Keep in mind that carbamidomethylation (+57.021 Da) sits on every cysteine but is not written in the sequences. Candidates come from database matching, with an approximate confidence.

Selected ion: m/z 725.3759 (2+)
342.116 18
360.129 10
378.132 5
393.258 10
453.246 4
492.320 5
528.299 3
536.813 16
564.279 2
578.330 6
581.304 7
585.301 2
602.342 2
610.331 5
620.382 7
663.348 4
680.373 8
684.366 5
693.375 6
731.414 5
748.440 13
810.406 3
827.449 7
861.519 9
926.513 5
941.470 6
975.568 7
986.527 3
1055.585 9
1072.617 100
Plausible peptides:
1. ETM[Oxidation]PNIQQVFVK: 99%
Modified residues: oxidation on M3 | Formula: C64H104N16O20S | Backbone bonds with an ion: 7 of 11 | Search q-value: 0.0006 | Measured neutral mass: 1448.737 Da
Labelled peaks:
492.320	y4
620.382	y5
748.440	y6
861.519	y7
975.568	y8
1072.617	y9
536.813	y9++
610.331	y10++
378.132	b3
731.414	y6-NH3
1055.585	y9-NH3
528.299	y9-NH3++
578.330	y10-CH4SO++
360.129	b3-H2O
693.375	prec-CH4SO++
453.246	PNIQ internal
581.304	PNIQQ internal
680.373	PNIQQV internal

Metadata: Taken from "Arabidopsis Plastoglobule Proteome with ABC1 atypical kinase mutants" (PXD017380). This one is from Arabidopsis thaliana. Recorded for this sample: strain: Col-0; time: 2.5 weeks growth; medium: soil, 16 hour photoperiod. The protease used was trypsin. These spectra were measured on Q Exactive.